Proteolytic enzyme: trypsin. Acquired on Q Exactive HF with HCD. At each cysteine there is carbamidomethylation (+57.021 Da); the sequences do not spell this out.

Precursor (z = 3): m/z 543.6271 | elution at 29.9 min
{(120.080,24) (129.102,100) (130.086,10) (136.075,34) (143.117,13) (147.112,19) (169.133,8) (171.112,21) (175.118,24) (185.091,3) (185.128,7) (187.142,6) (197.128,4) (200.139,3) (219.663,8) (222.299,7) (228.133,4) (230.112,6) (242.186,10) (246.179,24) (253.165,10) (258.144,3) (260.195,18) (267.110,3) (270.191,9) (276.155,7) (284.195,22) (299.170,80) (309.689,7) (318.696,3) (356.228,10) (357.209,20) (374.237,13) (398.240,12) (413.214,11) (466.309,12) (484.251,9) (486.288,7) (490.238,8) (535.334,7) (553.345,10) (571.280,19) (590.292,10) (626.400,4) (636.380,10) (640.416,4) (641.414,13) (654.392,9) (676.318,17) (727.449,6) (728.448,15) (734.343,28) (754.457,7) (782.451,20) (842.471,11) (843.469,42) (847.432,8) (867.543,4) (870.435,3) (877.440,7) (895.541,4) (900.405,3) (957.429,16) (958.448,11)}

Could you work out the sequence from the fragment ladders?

The precursor at m/z 543.6271, charge 3+, has a neutral mass of 1627.859 Da.

y ions in order from the C-terminus, measured from water plus a proton (19.018):
y1 147.112: +128.094 = K
y2 276.155: +129.043 = E
y3 413.214: +137.059 = H
y4 484.251: +71.037 = A
y5 571.280: +87.029 = S
y6 734.343: +163.063 = Y
y7 847.432: +113.089 = L/I
Difference between MH+ and the last y ion: 781.43 = residues not identified by this step

b series, read from the N-terminus, starting from a proton (1.007):
b2 270.191: +269.184 = a gap, perhaps L/I + R
b4 466.309: +196.118 = a gap, perhaps P + V
b5 553.345: +87.036 = S
b6 654.392: +101.047 = T
b7 782.451: +128.059 = Q
b8 895.541: +113.090 = L/I

Result: <269.184><196.118>STQLYSAHEK, incomplete where a mass is shown. Any L could be I.

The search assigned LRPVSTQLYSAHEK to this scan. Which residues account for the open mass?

269.184 = LR (calculated 269.185)
196.118 = PV (calculated 196.121)
Total: 1627.868 Da calculated, 1627.859 Da from the precursor.

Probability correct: 0.99
Assignments: 129.102 y1-H2O, 130.086 y1-NH3, 136.075 Imm-Y, 147.112 y1, 175.118 b3-H2O^2, 253.165 b2-NH3, 258.144 y2-H2O, 270.191 b2, 276.155 y2, 318.696 b6-H2O^2, 413.214 y3, 466.309 b4, 484.251 y4, 535.334 b5-H2O, 553.345 b5, 571.280 y5, 626.400 a6, 636.380 b6-H2O, 654.392 b6, 734.343 y6, 754.457 a7, 782.451 b7, 847.432 y7, 867.543 a8, 895.541 b8, 958.448 y8-NH3